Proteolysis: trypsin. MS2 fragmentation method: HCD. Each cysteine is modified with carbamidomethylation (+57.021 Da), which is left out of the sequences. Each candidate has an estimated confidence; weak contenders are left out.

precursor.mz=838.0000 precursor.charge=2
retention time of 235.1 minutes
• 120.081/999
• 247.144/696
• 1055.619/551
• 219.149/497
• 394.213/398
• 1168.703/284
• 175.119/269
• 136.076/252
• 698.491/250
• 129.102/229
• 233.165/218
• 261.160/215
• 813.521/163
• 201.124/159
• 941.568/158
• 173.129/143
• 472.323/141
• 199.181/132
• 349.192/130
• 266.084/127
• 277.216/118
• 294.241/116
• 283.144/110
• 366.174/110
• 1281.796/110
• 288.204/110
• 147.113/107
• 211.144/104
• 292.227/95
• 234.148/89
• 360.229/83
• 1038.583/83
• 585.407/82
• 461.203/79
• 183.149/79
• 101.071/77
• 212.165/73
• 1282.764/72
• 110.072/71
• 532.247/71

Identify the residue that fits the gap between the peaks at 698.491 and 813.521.
The interval measures 115.030 and matches aspartate (D), residue mass 115.027.

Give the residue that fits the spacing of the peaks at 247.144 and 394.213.
With a residue mass of 147.068, phenylalanine (F) matches the gap of 147.069.

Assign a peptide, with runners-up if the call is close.
FVFLINQDLIALIR 0.99

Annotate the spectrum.
* 101.071 = imm(Q)
* 120.081 = imm(F)
* 175.119 = y1
* 219.149 = a2
* 233.165 = FL-CO internal
* 247.144 = b2
* 261.160 = FL internal
* 288.204 = y2
* 360.229 = VFL internal
* 394.213 = b3
* 472.323 = y4
* 585.407 = y5
* 698.491 = y6
* 813.521 = y7
* 941.568 = y8
* 1038.583 = y9-NH3
* 1055.619 = y9
* 1168.703 = y10
* 1281.796 = y11

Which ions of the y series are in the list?
y1, y2, y4, y5, y6, y7, y8, y9, y10 and y11.

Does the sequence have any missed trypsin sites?
No missed sites.